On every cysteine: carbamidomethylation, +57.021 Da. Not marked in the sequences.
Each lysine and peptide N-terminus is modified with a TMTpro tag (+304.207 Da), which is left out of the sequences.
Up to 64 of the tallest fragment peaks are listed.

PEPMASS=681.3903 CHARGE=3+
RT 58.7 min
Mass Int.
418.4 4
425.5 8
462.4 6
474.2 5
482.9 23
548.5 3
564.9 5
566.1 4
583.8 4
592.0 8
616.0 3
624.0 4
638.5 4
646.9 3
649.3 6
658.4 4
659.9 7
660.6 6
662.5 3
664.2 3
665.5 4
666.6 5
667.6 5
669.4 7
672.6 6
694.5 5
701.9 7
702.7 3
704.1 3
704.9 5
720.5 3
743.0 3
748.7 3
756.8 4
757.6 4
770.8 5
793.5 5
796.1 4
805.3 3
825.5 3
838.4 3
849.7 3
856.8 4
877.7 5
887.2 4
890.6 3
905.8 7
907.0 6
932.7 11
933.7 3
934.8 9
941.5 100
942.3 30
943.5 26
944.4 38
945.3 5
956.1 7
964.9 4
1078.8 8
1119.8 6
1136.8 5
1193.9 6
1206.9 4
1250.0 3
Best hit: FNQVLGDDEKLR
Reliability: 0.99
PTMs: only the fixed ones; Elemental formula: C78[13C]14H150N20[15N]4O27; Monoisotopic mass: 2041.1453 Da; Precursor error: +1.8 ppm; Backbone bonds with an ion: 7 of 11; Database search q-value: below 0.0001; Protein match: Sister chromatid cohesion protein PDS5 homolog A (PDS5A, Q29RF7); Species: Homo sapiens
Fragment ions: {"y4²⁺": 425.5, "b2-H2O": 548.5, "b3": 694.5, "y11²⁺": 796.1, "y4": 849.7, "b11²⁺": 934.8, "y5": 964.9, "b7": 1078.8, "y7": 1136.8, "b8": 1193.9, "y8": 1250.0}

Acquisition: Sampled organism(s): Homo sapiens. Proteolysis: trypsin. Fragmentation | CID. MS2 resolution: low (0.5 m/z tolerance).